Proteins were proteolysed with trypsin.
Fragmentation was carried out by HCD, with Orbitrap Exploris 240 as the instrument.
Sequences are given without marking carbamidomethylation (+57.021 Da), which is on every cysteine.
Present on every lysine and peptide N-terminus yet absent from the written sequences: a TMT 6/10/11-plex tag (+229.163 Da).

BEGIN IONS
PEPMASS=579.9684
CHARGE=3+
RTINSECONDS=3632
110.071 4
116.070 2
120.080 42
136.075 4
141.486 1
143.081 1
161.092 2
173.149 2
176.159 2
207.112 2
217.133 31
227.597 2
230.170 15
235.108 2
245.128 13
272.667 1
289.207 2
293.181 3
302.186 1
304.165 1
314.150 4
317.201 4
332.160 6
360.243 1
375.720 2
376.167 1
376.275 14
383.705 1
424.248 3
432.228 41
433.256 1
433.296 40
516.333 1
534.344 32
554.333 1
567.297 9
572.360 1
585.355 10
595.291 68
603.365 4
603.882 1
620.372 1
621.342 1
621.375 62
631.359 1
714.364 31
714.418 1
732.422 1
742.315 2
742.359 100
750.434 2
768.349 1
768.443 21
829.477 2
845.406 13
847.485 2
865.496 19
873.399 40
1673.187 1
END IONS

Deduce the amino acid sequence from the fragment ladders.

The neutral mass of the precursor (m/z 579.9684, 3+) is 1736.883 Da.

y series from the C-terminal end, starting value H2O + H+ (19.018):
y1 376.275: +357.257 = K(+229.16)
y2 433.296: +57.021 = G
y3 534.344: +101.048 = T
y4 621.375: +87.031 = S
y5 768.443: +147.068 = F
y6 865.496: +97.053 = P
Last y -> MH+ (whole peptide): 872.39 = an unread stretch

b series read N-terminus first; origin at a proton (1.007):
b1 317.201: +316.194 = S with the terminal +229.16
b2 432.228: +115.027 = D
b3 595.291: +163.063 = Y
b4 742.359: +147.068 = F
b5 873.399: +131.040 = M

The matching peptide is SDYFMPFSTGK; 1736.885 Da is its calculated mass.

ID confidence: very high, 99%
Interpreted peaks: y1 376.275 | y2 433.296 | y3 534.344 | y4 621.375 | y5 768.443 | y6 865.496 | y6(2+) 433.256 | b1 317.201 | b2 432.228 | b3 595.291 | b4 742.359 | b5 873.399 | y3-H2O 516.333 | y4-H2O 603.365 | y4-H2O(2+) 302.186 | y5-H2O 750.434 | y5-H2O(2+) 375.720 | y6-H2O 847.485 | y6-H2O(2+) 424.248 | a1 289.207 | a3 567.297 | a4 714.364 | a5 845.406 | int(FS-CO) 207.112 | int(PF-CO) 217.133 | int(FS) 235.108 | int(PF) 245.128 | int(PFS-H2O) 314.150 | int(PFS) 332.160 | int(FMP) 376.167 | imm(F) 120.080 | imm(Y) 136.075 | whole tag 230.170